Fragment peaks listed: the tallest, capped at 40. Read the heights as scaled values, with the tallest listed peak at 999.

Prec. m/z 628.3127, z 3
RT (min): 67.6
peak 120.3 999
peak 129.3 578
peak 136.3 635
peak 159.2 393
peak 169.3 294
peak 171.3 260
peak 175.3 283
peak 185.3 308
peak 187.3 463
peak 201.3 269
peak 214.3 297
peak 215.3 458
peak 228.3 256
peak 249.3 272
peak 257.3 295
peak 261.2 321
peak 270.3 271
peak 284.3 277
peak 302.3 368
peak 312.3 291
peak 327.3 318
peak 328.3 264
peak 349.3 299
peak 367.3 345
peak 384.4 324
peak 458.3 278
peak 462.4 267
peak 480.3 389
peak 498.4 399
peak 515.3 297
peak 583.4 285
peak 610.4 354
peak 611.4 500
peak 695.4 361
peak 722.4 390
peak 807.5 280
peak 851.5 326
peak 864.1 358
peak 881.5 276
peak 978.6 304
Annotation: {"y3": 349.3, "y3++": 175.3, "y4": 462.4, "y6": 722.4, "y7": 851.5, "b2": 215.3, "y1-H2O": 129.3, "a2": 187.3, "imm. F": 120.3}
Possible sequences:
1. TIIM[Oxidation]PVDVFEMELSDK (prob. 90%)
Mods: oxidation on M4; Theoretical neutral mass: 1881.9104 Da; Matched intensity: 29%; Bonds covered: 5 of 15; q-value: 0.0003; Taxon: Escherichia coli

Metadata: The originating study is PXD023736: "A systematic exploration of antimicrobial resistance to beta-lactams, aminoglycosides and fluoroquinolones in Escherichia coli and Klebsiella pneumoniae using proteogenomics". The origin of the sample is Escherichia coli. Overnight Mueller-Hinton II broth cultures pelleted; lysis in deoxycholate buffer with heat and sonication, reduction, alkylation, acetone precipitation, trypsin digestion; nano-LC C18 90-min gradient, Orbitrap Fusion Lumos DDA, HCD with ion trap MS/MS. Sample details: material: cell pellet; medium: Mueller-Hinton II broth; time: overnight culture. Peptides were produced with trypsin as the protease. MS2 spectra: HCD, acquired on Orbitrap Fusion Lumos. Expect fragment mass errors of up to 0.5 m/z.